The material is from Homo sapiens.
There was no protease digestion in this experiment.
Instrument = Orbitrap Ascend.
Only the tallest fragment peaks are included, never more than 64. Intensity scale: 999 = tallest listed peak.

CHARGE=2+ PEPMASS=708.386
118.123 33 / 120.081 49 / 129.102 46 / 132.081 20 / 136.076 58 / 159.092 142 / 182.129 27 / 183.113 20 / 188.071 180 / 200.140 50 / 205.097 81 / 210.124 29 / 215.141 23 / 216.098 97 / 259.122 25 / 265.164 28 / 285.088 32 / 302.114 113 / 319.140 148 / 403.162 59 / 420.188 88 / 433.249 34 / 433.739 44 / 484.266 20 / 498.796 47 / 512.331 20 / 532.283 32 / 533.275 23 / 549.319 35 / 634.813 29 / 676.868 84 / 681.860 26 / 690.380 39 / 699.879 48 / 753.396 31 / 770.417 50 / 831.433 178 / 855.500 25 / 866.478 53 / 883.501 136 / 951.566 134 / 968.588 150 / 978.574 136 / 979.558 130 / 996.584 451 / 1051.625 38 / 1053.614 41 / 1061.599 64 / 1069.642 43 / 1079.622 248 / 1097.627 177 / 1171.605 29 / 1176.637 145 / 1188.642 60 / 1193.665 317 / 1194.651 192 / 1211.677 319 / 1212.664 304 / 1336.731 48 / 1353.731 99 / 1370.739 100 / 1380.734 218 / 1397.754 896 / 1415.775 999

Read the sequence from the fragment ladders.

Precursor (2+) at m/z 708.386: neutral mass 1414.757 Da.

From a start of water plus a proton (19.018), the y ions read from the C-terminal end:
y1 205.097: +186.079 = W
y2 319.140: +114.043 = N
y3 420.188: +101.048 = T
y4 533.275: +113.087 = L/I
y? 1188.642: +655.367 = residues left unassigned
From the end of the y ladder to the whole peptide (MH+): 227.12 = perhaps A + R, or L/I + N, or Q + V (order unknown)

b ions read from the N-terminal end; the starting point is a proton (1.007):
b? 512.331: +511.324 = residues left unassigned
b? 770.417: +258.086 = a gap consistent with E + E
b? 883.501: +113.084 = L/I
b? 996.584: +113.083 = L/I
b? 1097.627: +101.043 = T
b? 1211.677: +114.050 = N
Spacing between the final b ion and MH+ minus water: 186.08 = W

b 512.331 plus y 1188.642 differs from the neutral mass plus two protons by 284.20 = perhaps K + R (order unknown)

That gives (227.12 Da)(284.20 Da)(258.086 Da)LLTNW; these steps do not settle the rest. L stands for leucine or isoleucine, which have the same mass.

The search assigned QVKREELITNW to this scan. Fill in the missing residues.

- QV: calculated 227.127, observed 227.12
- KR: calculated 284.196, observed 284.20
- EE: calculated 258.085, observed 258.086
The peptide's calculated mass is 1414.757 Da.

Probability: 99%
Marked peaks:
159.092  imm. W
200.140  a2+
205.097  y1+
210.124  b2-H2O+
215.141  internal-IT
216.098  internal-TN
302.114  y2-NH3+
319.140  y2+
403.162  y3-NH3+
420.188  y3+
433.249  b7-H2O++
433.739  b7-NH3++
498.796  b8++
512.331  b4+
533.275  y4+
549.319  b9++
699.879  prec-NH3++
753.396  b6-NH3+
770.417  b6+
855.500  a7+
866.478  b7-NH3+
883.501  b7+
968.588  a8+
978.574  b8-H2O+
979.558  b8-NH3+
996.584  b8+
1069.642  a9+
1079.622  b9-H2O+
1097.627  b9+
1171.605  y9-NH3+
1188.642  y9+
1193.665  b10-H2O+
1194.651  b10-NH3+
1211.677  b10+
1415.775  prec+